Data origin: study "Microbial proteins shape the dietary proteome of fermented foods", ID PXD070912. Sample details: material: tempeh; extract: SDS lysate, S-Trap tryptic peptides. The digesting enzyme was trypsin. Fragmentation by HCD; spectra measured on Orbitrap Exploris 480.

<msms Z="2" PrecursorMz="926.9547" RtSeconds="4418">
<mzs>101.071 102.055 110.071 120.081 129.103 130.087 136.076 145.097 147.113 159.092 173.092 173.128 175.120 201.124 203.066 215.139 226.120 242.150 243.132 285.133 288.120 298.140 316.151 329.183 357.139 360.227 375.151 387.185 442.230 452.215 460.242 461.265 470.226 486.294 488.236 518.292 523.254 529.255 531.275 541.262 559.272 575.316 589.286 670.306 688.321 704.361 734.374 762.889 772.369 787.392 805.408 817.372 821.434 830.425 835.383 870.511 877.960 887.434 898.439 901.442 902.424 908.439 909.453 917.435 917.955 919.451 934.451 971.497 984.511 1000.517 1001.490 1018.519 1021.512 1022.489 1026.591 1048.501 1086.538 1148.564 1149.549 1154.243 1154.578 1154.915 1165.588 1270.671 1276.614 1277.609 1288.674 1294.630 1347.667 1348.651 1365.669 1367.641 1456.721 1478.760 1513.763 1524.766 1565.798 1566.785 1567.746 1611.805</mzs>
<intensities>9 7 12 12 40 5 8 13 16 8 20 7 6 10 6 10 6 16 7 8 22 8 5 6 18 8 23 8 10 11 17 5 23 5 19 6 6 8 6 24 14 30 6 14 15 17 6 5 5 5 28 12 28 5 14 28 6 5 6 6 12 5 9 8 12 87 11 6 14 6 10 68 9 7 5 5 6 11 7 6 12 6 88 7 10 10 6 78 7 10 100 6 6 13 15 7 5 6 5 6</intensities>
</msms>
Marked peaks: 147.11 = y1 +K; 360.23 = y3 +NV; 518.29 = y5 +GT; 575.32 = y6 +G; 704.36 = y7 +E; 805.41 = y8 +T; 919.45 = y9 +N; 1018.52 = y10 +V; 1165.59 = y11 +F; 1294.63 = y12 +E; 1365.67 = y13 +A; 1478.76 = y14 +L; 1565.80 = y15 +S; 173.09 = b2 +TA; 288.12 = b3 +D; 375.15 = b4 +S; 488.24 = b5 +L; 559.27 = b6 +A; 688.32 = b7 +E; 835.38 = b8 +F; 934.45 = b9 +V; 1048.50 = b10 +N; 1149.55 = b11 +T; 129.10 = y1-H2O; 130.09 = y1-NH3; 787.39 = y8-H2O; 901.44 = y9-H2O; 902.42 = y9-NH3; 1000.52 = y10-H2O; 1001.49 = y10-NH3; 1148.56 = y11-NH3; 1276.61 = y12-H2O; 1277.61 = y12-NH3; 1347.67 = y13-H2O; 1348.65 = y13-NH3; 357.14 = b4-H2O; 470.23 = b5-H2O; 541.26 = b6-H2O; 670.31 = b7-H2O; 817.37 = b8-H2O; 145.10 = a2; 460.24 = a5; 531.28 = a6; 917.96 = prec-H2O++; 173.13 = internal-SL-CO; 201.12 = internal-SL; 203.07 = internal-DS; 298.14 = internal-DSL-H2O; 316.15 = internal-DSL; 387.19 = internal-ADSL; 102.06 = imm. E; 120.08 = imm. F
Top hit: TADSLAEFVNTEGGTNVK (confidence 99%)
Chemical formula: C78H125N21O31 | Error: +5.3 ppm | Order taken from the database: T1-A2, G14-T15, N16-V17